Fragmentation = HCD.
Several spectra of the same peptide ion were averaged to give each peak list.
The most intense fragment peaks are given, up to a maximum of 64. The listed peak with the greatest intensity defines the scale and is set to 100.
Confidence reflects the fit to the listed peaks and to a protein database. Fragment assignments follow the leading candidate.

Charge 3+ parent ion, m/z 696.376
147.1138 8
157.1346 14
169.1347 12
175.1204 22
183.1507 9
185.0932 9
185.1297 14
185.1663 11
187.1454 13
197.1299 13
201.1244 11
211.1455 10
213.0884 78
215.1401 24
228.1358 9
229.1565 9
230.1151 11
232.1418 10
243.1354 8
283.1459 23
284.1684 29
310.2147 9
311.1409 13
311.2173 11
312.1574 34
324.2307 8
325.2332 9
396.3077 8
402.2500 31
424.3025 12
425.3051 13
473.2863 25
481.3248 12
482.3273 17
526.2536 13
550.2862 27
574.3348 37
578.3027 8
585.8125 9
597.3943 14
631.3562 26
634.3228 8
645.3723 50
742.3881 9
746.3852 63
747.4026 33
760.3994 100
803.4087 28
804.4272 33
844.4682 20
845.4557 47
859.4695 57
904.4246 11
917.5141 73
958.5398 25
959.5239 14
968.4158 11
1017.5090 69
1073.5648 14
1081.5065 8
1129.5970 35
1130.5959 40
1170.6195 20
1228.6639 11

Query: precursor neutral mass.
The expression (m/z − 1.00728) × 3 evaluates to 2086.106 Da.

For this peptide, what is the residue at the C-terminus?
Arginine, written R.

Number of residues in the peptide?
21 residues in total.

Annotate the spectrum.
y1 +R	175.1204
y2 +G	232.1418
y4 +GL	402.2500
y5 +A	473.2863
y6 +T	574.3348
y7 +A	645.3723
y8 +D	760.3994
y9 +V	859.4695
y10 +V	958.5398
y11 +D	1073.5648
y12 +P	1170.6195
y12²⁺	585.8125
b3 +AVG	228.1358
b8	804.4272
b9 +L	917.5141
b11 +PD	1129.5970
b12 +V	1228.6639
y8-H2O	742.3881
int TAG	230.1151
int PDV	312.1574
int PDVVD	526.2536
b11 13C	1130.5959

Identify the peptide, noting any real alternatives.
AVGIKGDYLPDVVDATAGLGR
Confidence in the match: 99%

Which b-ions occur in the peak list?
b3, b8, b9, b11 and b12.

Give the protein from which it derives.
Ribosomal RNA small subunit methyltransferase J (rsmJ, P68567), residues 81 to 101.

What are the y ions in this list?
y1, y2, y4, y5, y6, y7, y8, y9, y10, y11 and y12.